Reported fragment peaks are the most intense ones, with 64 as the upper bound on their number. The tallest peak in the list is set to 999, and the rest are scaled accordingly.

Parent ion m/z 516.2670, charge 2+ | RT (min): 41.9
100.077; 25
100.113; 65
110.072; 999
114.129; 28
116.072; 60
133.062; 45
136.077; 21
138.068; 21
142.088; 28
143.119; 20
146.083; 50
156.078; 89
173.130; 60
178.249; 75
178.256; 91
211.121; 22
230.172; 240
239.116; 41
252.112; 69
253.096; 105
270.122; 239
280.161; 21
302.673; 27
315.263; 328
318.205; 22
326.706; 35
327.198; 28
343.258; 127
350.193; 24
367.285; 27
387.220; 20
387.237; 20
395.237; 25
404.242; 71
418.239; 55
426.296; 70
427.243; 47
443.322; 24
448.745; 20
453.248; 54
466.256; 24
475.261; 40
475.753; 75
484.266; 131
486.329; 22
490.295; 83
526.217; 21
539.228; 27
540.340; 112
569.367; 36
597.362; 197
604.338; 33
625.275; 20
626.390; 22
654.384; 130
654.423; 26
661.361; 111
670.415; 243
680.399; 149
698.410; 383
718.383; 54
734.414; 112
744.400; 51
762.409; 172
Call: [TMT6plex]-IM[Oxidation]NGTHN
ID confidence: high, 99%
Elemental formula: C39[13C]4H71N12[15N]O14S; Error: +12.2 ppm; Matched intensity: 65%; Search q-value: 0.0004; Protein match: Nicotinate-nucleotide--dimethylbenzimidazole phosphoribosyltransferase (cobT, B8G2F3); Location: 148-154; Species: Desulfitobacterium hafniense; Observed mass: 1030.519 Da
Annotated peaks:
  133.062 y1
  270.122 y2
  343.258 b1
  490.295 b2
  604.338 b3
  661.361 b4
  762.409 b5
  252.112 y2-H2O
  253.096 y2-NH3
  625.275 y6-CH4SO
  426.296 b2-CH4SO
  540.340 b3-CH4SO
  597.362 b4-CH4SO
  698.410 b5-CH4SO
  744.400 b5-H2O
  315.263 a1
  734.414 a5
  484.266 parent-CH4SO²⁺
  211.121 int(TH-CO)
  239.116 int(TH)
  110.072 imm H
  230.172 cleaved tag

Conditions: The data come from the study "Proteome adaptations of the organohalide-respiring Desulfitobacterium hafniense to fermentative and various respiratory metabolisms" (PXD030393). This one is from Desulfitobacterium hafniense DCB-2. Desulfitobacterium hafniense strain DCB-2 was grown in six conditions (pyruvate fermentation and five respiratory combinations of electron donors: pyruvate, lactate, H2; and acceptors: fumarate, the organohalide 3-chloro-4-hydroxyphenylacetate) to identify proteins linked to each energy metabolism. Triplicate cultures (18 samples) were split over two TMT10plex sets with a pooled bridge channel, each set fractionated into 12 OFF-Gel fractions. Experimental condition: strain: DCB-2; material: cells; extract: OFF-Gel peptide fraction; fraction: 11. Proteolytic enzyme: trypsin. Setup: Orbitrap Fusion Lumos, HCD.